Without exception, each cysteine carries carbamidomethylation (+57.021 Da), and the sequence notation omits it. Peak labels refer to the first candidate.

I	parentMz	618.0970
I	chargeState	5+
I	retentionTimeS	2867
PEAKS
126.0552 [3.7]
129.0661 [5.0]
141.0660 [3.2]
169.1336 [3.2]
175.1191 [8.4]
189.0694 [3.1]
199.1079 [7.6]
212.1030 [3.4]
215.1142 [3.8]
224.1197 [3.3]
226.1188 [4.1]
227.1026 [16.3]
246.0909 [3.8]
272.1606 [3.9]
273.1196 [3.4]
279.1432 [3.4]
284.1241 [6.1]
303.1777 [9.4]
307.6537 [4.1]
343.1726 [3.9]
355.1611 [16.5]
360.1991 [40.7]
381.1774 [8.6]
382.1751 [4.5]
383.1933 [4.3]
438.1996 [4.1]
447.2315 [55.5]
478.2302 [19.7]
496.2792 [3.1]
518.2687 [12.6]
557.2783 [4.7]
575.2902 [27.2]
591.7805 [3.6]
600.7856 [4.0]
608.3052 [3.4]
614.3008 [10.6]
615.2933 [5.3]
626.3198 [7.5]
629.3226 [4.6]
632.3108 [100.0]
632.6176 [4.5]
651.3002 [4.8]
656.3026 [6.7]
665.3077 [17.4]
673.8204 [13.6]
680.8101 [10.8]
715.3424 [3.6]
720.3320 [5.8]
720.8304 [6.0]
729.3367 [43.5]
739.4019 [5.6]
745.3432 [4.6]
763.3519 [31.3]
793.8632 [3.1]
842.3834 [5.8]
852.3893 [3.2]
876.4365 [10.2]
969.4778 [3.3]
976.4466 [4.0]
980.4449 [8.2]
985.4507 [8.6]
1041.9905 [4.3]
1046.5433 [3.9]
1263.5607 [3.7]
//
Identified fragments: 129.07 b2, 175.12 y1, 189.07 int MG, 199.11 int EP-CO, 215.11 y5-H2O^2, 224.12 y5^2, 226.12 b3, 227.10 int EP, 246.09 int MGG, 272.16 int TGL, 273.12 int GGAS, 279.14 y7-H2O^2, 284.12 int PGE, 303.18 y3, 307.65 y8-H2O^2, 343.17 y4-NH3, 355.16 int EQP, 360.20 y4, 381.18 int PPGE, 438.20 int PGEPG, 447.23 y5, 478.23 int PPPGE, 518.27 y6, 557.28 y7-H2O, 575.29 y7, 614.30 y8-H2O, 629.32 y14-H2O^2, 632.31 y8, 720.33 b16-H2O^2, 720.83 b16-H2O^2 iso1, 729.34 b16^2, 745.34 y9-H2O, 763.35 y9, 876.44 y10, 1046.54 y12
Candidates: {"GAPPPGEPGLSHSGSEQPEQTGLLMGGASGGAR": "90%"}
PTMs: none; Chemical formula: C128H204N40O47S; Matched intensity: 76%; Backbone bonds with an ion: 13 of 32; Organism: Homo sapiens

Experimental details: The specimen is from Homo sapiens. Proteins were proteolysed with trypsin. The fragments were produced by HCD.